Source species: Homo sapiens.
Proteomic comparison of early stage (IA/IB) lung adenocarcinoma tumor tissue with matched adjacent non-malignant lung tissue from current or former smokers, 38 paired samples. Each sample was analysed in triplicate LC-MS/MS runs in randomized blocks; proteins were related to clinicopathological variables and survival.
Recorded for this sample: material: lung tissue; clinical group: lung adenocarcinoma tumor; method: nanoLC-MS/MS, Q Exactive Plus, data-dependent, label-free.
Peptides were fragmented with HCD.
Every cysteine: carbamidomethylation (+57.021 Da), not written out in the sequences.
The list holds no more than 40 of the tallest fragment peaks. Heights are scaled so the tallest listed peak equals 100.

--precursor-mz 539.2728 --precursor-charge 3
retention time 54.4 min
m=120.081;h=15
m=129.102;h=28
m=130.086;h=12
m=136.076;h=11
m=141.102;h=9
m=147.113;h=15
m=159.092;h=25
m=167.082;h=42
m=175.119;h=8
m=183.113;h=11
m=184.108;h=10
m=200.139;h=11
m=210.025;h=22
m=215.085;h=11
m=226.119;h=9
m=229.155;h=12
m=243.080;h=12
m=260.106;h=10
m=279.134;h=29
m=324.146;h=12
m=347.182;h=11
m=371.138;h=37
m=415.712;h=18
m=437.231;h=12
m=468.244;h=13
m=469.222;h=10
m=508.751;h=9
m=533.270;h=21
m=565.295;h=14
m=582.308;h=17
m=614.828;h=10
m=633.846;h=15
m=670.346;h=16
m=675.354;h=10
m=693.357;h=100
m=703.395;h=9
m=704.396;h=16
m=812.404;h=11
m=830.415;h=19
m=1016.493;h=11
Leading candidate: QMQVLWHPQYGTK (99%)
Modifications: none
Elemental formula: C74H110N20O19S
Bonds covered: 8 of 12
From protein: Latexin (LXN, Q9BS40)
Location: 196-208
Species: Homo sapiens
Order not shown by the fragments: Q1-M2, P8-Q9, Y10-T12
Assignments: 129.102 y1-H2O+; 130.086 y1-NH3+; 136.076 imm(Y); 147.113 y1+; 159.092 imm(W); 226.119 int PQ; 243.080 b2-NH3+; 260.106 b2+; 324.146 int WH; 347.182 y6++; 371.138 b3-NH3+; 415.712 y7++; 437.231 int LWH; 468.244 y4+; 469.222 b4-H2O+; 508.751 y8++; 533.270 precursor-H2O+++; 565.295 y9++; 582.308 b5-H2O+; 614.828 y10++; 670.346 y11-NH3++; 693.357 y6+; 812.404 y7-H2O+; 830.415 y7+; 1016.493 y8+